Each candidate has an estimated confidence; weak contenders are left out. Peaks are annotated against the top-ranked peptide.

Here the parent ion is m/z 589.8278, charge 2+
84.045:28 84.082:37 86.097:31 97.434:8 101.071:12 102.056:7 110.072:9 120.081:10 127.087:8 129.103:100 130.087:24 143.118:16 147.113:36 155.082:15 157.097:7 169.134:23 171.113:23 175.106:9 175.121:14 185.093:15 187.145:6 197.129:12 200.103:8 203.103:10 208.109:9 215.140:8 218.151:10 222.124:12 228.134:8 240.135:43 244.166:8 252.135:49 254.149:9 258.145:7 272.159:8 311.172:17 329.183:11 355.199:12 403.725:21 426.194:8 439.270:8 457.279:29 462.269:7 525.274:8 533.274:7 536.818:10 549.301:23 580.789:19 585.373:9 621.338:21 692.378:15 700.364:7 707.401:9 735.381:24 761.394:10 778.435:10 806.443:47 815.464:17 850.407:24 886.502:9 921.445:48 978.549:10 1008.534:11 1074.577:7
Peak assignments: y1+ +K = 147.11, y7++ = 355.20, y8+ +P = 806.44, y8++ = 403.73, y10+ +TT = 1008.53, b2+ +VA = 171.11, b3+ +T = 272.16, y1-H2O+ = 129.10, y1-NH3+ = 130.09, b3-H2O+ = 254.15, a2+ = 143.12, a3+ = 244.17, imm(K-NH3) = 84.08
Putative peptide: VATTPGAATYVK
ID confidence: highly likely, 90%
Mods: none | Elemental formula: C53H87N13O17 | Precursor mass error: +5.7 ppm | Intensity explained: 32% | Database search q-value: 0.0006 | From protein: BRCA2-interacting transcriptional repressor EMSY (Emsy, Q8BMB0) | Species: Mus musculus | Precursor neutral mass: 1177.641 Da
Another precursor seems to contribute: EKADWSSLSR, 2+, precursor 589.80. Ions: y1+ = 175.12, b2+ = 258.15, b3+ = 329.18, y4+ = 462.27, y5+ = 549.30, y6+ = 735.38, y7+ = 850.41, y8+ = 921.45

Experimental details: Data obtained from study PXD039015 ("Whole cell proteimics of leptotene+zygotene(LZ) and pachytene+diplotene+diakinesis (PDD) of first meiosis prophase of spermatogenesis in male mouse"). The sample originates from Mus musculus. enzyme=trypsin. MS2 spectra: HCD, acquired on Q Exactive Plus.